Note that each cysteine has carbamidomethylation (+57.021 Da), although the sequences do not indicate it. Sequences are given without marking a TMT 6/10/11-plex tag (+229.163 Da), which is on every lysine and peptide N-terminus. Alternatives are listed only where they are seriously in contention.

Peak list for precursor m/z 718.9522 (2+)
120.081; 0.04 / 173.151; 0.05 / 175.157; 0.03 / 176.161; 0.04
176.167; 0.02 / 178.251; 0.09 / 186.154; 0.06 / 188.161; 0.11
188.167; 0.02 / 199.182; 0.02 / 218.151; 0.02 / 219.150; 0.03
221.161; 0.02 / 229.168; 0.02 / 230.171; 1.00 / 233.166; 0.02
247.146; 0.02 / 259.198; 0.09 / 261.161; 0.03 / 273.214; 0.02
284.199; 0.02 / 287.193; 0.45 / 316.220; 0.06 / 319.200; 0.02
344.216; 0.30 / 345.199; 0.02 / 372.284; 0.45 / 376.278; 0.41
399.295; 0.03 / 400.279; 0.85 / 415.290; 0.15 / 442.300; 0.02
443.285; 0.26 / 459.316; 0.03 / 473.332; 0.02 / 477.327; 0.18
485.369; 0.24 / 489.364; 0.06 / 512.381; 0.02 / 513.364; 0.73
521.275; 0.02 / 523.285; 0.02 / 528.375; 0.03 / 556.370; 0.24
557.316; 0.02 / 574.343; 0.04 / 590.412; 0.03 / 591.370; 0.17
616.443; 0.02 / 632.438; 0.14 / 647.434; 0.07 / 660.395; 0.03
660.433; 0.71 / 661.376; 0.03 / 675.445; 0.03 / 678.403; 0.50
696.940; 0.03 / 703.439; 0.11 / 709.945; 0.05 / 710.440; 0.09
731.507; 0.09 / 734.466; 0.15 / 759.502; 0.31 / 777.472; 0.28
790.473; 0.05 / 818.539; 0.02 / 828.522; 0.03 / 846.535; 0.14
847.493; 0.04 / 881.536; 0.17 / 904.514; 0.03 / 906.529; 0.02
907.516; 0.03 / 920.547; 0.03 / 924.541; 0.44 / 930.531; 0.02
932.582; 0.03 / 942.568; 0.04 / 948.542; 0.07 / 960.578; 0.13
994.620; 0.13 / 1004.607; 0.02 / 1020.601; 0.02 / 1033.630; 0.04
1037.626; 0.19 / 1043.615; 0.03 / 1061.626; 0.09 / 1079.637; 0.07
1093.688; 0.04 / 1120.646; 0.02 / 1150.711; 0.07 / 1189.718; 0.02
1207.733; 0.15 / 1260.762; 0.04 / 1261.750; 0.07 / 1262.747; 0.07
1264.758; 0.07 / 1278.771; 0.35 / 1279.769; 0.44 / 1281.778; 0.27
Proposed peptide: NVLFSGTIK
Confidence: secure, 99%
Mods: only the fixed ones | Theoretical neutral mass: 1435.8804 Da | Mass error: +6.5 ppm | Cleavages seen: 8 of 8 | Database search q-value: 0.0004 | Stretches of unproven order: none
Peak assignments: 376.278 -> y1; 489.364 -> y2; 590.412 -> y3; 647.434 -> y4; 734.466 -> y5; 881.536 -> y6; 994.620 -> y7; 1093.688 -> y8; 344.216 -> b1; 443.285 -> b2; 556.370 -> b3; 703.439 -> b4; 790.473 -> b5; 847.493 -> b6; 948.542 -> b7; 1061.626 -> b8; 930.531 -> b7-H2O; 1043.615 -> b8-H2O; 316.220 -> a1; 415.290 -> a2; 528.375 -> a3; 675.445 -> a4; 920.547 -> a7; 1033.630 -> a8; 709.945 -> precursor-H2O^2; 710.440 -> precursor-NH3^2; 120.081 -> F immonium; 230.171 -> intact tag

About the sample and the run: The sample was sourced from Desulfitobacterium hafniense DCB-2. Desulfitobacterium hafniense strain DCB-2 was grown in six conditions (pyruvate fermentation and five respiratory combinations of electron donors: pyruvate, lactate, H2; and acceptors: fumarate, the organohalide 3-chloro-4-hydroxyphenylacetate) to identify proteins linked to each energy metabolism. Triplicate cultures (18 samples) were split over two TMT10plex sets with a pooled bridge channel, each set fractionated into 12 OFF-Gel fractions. Protein digestion was performed with trypsin. Spectra were acquired by HCD fragmentation; the instrument was Orbitrap Fusion Lumos.